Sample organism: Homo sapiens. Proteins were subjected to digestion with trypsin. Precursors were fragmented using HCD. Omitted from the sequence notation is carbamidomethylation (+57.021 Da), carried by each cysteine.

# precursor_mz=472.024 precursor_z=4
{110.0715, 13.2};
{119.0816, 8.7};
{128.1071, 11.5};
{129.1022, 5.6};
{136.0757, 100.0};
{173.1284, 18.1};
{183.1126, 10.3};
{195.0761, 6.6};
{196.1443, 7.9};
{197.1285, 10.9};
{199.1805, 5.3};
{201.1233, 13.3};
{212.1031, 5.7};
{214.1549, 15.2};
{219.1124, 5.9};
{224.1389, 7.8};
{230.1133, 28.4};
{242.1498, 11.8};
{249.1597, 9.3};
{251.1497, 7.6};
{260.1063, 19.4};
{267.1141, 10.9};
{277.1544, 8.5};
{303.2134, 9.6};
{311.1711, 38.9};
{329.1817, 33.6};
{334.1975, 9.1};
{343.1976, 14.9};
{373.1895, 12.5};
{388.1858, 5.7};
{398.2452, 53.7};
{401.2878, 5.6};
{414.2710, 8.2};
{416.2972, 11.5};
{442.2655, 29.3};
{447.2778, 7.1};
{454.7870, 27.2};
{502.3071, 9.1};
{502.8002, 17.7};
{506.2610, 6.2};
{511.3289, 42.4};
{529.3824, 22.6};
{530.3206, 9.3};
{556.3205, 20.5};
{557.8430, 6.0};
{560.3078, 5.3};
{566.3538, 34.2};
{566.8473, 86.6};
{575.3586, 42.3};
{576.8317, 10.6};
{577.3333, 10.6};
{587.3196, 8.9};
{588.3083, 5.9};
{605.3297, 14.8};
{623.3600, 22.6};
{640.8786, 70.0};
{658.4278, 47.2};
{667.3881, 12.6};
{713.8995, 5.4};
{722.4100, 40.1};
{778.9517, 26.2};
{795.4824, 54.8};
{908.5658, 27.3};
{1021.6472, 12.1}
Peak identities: imm. H at 110.0715, y_1-H2O at 129.1022, imm. Y at 136.0757, a_2 at 173.1284, b_2-H2O at 183.1126, b_2 at 201.1233, int TQ-H2O at 212.1031, int QL-CO at 214.1549, int TQ at 230.1133, int QL at 242.1498, int LY-CO at 249.1597, int LH at 251.1497, int MQ at 260.1063, int LY at 277.1544, y_2 at 303.2134, b_3-H2O at 311.1711, b_3 at 329.1817, int TQL at 343.1976, int MQL at 373.1895, y_6^2 at 398.2452, a_4 at 414.2710, y_3 at 416.2972, b_4 at 442.2655, y_7^2 at 454.7870, int TQLY at 506.2610, y_8^2 at 511.3289, y_4 at 529.3824, y_9-H2O^2 at 566.3538, y_9-NH3^2 at 566.8473, y_9^2 at 575.3586, a_5 at 577.3333, b_5-H2O at 587.3196, b_5-NH3 at 588.3083, b_5 at 605.3297, y_10^2 at 640.8786, y_5 at 658.4278, y_11-NH3^2 at 713.8995, y_11^2 at 722.4100, y_12^2 at 778.9517, y_6 at 795.4824, y_7 at 908.5658, y_8 at 1021.6472
Peptide: VTQLYMQLLHEIIRK
Confidence: 0.99
Formula: C86H145N23O22S
Explained intensity: 83%
Bond coverage: 12 of 14